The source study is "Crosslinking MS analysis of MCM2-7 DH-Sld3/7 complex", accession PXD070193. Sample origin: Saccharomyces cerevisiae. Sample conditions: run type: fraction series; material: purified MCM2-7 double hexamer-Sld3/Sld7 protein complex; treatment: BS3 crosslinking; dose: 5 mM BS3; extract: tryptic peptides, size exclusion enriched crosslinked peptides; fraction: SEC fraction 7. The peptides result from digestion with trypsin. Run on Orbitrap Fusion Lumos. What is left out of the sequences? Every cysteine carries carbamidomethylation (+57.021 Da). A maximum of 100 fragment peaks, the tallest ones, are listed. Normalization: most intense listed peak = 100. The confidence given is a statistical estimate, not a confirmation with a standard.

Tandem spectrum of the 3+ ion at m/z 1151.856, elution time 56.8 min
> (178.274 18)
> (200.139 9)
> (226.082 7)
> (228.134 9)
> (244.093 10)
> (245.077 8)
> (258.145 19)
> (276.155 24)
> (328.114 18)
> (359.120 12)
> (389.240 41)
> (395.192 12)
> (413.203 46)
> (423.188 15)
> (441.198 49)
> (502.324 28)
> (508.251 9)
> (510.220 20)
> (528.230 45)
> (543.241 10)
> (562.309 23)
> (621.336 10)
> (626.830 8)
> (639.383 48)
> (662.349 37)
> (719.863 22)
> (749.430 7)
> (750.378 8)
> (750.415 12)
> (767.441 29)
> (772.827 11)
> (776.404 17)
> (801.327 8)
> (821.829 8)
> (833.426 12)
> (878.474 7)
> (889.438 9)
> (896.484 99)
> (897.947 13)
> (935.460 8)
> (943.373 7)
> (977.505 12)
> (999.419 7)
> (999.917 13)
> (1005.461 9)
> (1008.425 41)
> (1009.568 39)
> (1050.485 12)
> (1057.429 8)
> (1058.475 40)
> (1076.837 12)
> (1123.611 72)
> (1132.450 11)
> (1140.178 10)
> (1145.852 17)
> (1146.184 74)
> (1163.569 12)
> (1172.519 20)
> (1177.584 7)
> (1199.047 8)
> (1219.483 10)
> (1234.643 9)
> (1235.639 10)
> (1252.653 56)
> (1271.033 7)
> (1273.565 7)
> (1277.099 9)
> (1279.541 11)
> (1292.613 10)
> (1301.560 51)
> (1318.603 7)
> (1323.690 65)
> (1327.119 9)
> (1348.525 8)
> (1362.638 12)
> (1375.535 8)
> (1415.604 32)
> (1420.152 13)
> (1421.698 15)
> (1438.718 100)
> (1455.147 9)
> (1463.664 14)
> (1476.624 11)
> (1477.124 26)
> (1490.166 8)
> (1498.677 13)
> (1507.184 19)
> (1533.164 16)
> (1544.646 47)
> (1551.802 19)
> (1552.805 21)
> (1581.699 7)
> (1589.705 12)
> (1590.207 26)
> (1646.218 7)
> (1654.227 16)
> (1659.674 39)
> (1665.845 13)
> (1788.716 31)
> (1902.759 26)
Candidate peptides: {"(-17.03)-QDTLSSDATRNENEDENLDAENIEQHLLEK": 0.99}
Elemental formula: C140H221N41O61
Matched intensity: 89%
Bonds covered: 26 of 29
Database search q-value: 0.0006
Protein: DNA replication licensing factor MCM7 (MCM7, P38132)
Organism: Saccharomyces cerevisiae
Precursor neutral mass: 3452.546 Da
Order not shown by the fragments: Q1-T3, T9-R10
Labelled peaks: y12 at 1438.718; y7 at 896.484; parent-NH3³⁺ at 1146.184; y9 at 1123.611; y11 at 1323.690; y10 at 1252.653; b12 at 1301.560; b4 at 441.198; y5 at 639.383; b14 at 1544.646; a4 at 413.203; b5 at 528.230; y3 at 389.240; b18²⁺ at 1008.425; b10 at 1058.475; b15 at 1659.674; y8 at 1009.568; y11²⁺ at 662.349; b13 at 1415.604; b16 at 1788.716; y6 at 767.441; y4 at 502.324; b26²⁺ 13C at 1477.124; b17 at 1902.759; b28²⁺ 13C at 1590.207; y2 at 276.155; y9²⁺ at 562.309; y12²⁺ at 719.863; y13 13C at 1552.805; b11 at 1172.519; b5-H2O at 510.220; y2-H2O at 258.145; y13 at 1551.802; y26²⁺ at 1507.184; b3 at 328.114; parent-H2O³⁺ at 1145.852; y13²⁺ at 776.404; b29²⁺ at 1654.227; b27²⁺ at 1533.164; y12-NH3 at 1421.698; b4-H2O at 423.188; y25²⁺ at 1463.664; y26-NH3²⁺ at 1498.677; y24²⁺ at 1420.152; b18-NH3²⁺ at 999.917; y14 at 1665.845; y15²⁺ at 897.947; int(NED) at 359.120; b28²⁺ at 1589.705; y14²⁺ at 833.426; y23²⁺ at 1362.638; y6-NH3 at 750.415; b26²⁺ at 1476.624; b23²⁺ at 1279.541; b14²⁺ at 772.827; int(NE) at 244.093; y10-H2O 13C at 1235.639; y10-H2O at 1234.643; y25-NH3²⁺ at 1455.147; y22²⁺ at 1327.119; int(NL-CO) at 200.139; y15-NH3²⁺ at 889.438; int(NL) at 228.134; int(IEQH) at 508.251; b8 at 801.327; y10²⁺ at 626.830; b19-NH3²⁺ at 1057.429; int(ED) at 245.077; b15-NH3²⁺ at 821.829; y7-H2O at 878.474; y6-H2O at 749.430; int(NE-H2O) at 226.082; b18-H2O²⁺ at 999.419; b23-NH3²⁺ at 1271.033; a12 at 1273.565; y22-NH3²⁺ at 1318.603; b17-NH3²⁺ at 943.373